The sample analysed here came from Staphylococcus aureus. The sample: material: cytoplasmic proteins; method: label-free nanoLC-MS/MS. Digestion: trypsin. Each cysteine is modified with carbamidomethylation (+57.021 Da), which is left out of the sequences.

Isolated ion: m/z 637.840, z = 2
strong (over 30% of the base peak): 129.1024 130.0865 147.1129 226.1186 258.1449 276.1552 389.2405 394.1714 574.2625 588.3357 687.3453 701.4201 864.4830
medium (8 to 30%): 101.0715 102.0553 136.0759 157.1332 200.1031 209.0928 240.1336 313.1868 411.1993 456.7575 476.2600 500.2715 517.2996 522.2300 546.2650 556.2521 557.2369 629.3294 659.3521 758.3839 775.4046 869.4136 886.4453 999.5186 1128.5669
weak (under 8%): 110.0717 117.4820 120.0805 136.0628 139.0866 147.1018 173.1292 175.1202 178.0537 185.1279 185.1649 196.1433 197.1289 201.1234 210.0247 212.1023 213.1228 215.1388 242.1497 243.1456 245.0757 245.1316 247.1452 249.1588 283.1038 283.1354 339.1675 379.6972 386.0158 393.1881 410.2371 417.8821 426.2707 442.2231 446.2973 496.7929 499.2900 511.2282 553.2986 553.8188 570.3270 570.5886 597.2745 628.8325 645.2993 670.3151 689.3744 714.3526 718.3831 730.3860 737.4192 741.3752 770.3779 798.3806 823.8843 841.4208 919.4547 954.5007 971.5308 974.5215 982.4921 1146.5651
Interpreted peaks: 101.07 is imm Q, 102.06 is imm E, 129.10 is y1-H2O, 130.09 is y1-NH3, 136.08 is imm Y, 147.11 is y1, 157.13 is int. IA-CO, 185.13 is int. IA, 200.10 is int. AQ, 242.15 is int. QL, 243.15 is int. NK, 258.14 is y2-H2O, 276.16 is y2, 283.10 is b3, 313.19 is int. IAQ, 379.70 is b7++, 389.24 is y3, 393.19 is b4-H2O, 394.17 is b4-NH3, 411.20 is b4, 426.27 is int. IAQL, 496.79 is y8++, 499.29 is y4-H2O, 500.27 is b9++, 517.30 is y4, 546.27 is a5, 553.82 is y9++, 556.25 is b5-H2O, 557.24 is b5-NH3, 570.33 is y5-H2O, 574.26 is b5, 588.34 is y5, 628.83 is precursor-H2O++, 629.33 is precursor-NH3++, 659.35 is a6, 670.32 is b6-NH3, 687.35 is b6, 701.42 is y6, 730.39 is a7, 758.38 is b7, 864.48 is y7, 869.41 is b8-NH3, 886.45 is b8, 971.53 is a9, 982.49 is b9-NH3, 999.52 is b9, 1128.57 is b10
Match: [Gln->pyro-Glu]-QGNKYIAQLEK
Confidence: secure, 99%
PTMs: cyclisation to pyroglutamate on the N-terminus
Molecular formula: C57H91N15O18
Bond coverage: 9 of 10
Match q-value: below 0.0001